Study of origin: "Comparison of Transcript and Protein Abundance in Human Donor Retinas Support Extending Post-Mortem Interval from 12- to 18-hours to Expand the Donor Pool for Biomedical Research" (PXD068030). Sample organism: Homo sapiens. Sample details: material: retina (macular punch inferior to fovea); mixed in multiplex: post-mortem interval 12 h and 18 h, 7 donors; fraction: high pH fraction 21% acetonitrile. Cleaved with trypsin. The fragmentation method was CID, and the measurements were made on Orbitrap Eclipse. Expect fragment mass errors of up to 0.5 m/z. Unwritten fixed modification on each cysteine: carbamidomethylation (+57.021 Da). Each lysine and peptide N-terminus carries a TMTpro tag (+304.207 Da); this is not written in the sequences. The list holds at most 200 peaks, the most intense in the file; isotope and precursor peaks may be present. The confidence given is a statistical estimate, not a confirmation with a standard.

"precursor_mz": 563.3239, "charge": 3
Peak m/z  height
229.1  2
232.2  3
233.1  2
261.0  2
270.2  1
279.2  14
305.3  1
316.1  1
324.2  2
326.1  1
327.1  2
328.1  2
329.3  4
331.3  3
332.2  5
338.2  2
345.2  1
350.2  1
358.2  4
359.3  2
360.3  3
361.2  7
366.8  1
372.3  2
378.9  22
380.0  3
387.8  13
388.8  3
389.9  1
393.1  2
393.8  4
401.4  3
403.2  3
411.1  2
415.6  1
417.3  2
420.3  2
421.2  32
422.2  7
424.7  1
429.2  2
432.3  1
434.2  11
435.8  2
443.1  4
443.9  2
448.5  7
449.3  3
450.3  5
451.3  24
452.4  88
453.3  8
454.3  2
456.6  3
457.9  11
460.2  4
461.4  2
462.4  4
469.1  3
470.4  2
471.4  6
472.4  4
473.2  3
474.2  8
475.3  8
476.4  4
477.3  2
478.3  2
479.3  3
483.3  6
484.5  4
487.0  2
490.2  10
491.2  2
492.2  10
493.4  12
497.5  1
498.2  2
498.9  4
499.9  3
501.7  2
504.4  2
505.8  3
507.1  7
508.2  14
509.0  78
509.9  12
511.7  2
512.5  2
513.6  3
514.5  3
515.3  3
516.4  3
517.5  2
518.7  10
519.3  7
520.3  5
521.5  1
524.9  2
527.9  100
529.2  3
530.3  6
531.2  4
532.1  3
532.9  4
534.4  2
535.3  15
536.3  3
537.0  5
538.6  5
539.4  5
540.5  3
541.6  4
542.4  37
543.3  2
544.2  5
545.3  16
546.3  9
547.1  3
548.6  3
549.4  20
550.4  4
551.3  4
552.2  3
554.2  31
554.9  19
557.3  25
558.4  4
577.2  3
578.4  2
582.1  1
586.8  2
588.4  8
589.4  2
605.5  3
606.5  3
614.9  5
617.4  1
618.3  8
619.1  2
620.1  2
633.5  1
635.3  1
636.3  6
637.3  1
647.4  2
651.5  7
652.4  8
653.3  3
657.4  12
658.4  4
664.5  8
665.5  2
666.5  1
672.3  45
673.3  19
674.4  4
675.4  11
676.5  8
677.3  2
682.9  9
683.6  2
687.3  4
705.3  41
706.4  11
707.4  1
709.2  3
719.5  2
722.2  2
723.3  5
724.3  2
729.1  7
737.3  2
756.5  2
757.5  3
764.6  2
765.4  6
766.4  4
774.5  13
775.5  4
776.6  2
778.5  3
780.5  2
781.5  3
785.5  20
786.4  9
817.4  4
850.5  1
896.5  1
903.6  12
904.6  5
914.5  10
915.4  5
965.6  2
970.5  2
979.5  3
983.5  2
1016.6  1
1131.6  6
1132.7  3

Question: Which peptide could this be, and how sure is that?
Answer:
- AVLSVELDPVEGR	0.99

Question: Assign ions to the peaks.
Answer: y2 at 232.2 | y3 at 361.2 | y4 at 460.2 | y5 at 557.3 | y5^2 at 279.2 | y6 at 672.3 | y7 at 785.5 | y8 at 914.5 | y8^2 at 457.9 | b2 at 475.3 | b3 at 588.4 | b4 at 675.4 | b5 at 774.5 | b5^2 at 387.8 | b6 at 903.6 | b6^2 at 452.4 | b7^2 at 509.0 | b8 at 1131.6 | y5 M+1 at 558.4 | b3 M+1 at 589.4 | y6 M+1 at 673.3 | b5 M+1 at 775.5 | y7 M+1 at 786.4 | b6 M+1 at 904.6 | y8 M+1 at 915.4 | b8 M+1 at 1132.7